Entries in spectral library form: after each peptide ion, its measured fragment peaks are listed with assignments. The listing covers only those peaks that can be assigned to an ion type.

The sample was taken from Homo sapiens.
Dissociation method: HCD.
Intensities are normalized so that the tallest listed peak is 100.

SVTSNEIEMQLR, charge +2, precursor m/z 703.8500
159.114 77 a2
161.093 5 internal TS-CO
171.077 10 internal TS-H2O
175.120 20 y1
187.109 34 b2
189.088 5 internal TS
202.083 5 internal SN
226.083 8 internal NE-H2O
243.135 6 internal EI
244.094 10 internal NE
270.146 8 b3-H2O
271.178 5 y2-NH3
288.157 10 b3
288.204 15 y2
331.126 6 internal SNE
357.178 8 b4-H2O
416.264 19 y3
432.175 9 internal TSNE
472.206 5 b5-NH3
547.305 60 y4
600.266 6 b6-H2O
658.338 9 y5-H2O
676.348 100 y5
789.433 85 y6
900.465 11 y7-H2O
918.476 32 y7
1015.495 6 y8-NH3
1032.520 30 y8
1102.529 6 y9-NH3
1119.551 27 y9
1203.572 5 y10-NH3
1220.600 27 y10
Conf.: 0.90

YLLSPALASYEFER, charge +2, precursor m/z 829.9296
120.082 35 F immonium
136.076 72 Y immonium
141.103 5 internal PA-CO
157.098 6 internal SP-CO
169.098 15 internal PA
175.120 36 y1
185.093 9 internal SP
201.124 11 internal LS
249.161 100 a2
256.130 5 internal SPA
277.156 71 b2
282.183 10 internal PAL
372.232 4 b3-H2O
390.241 4 b3
451.235 8 y3
580.276 10 y4
743.341 5 y5
901.410 50 y7
1014.494 26 y8
1085.534 17 y9
1182.587 75 y10
1269.611 25 y11
1382.714 5 y12
Conf.: 0.99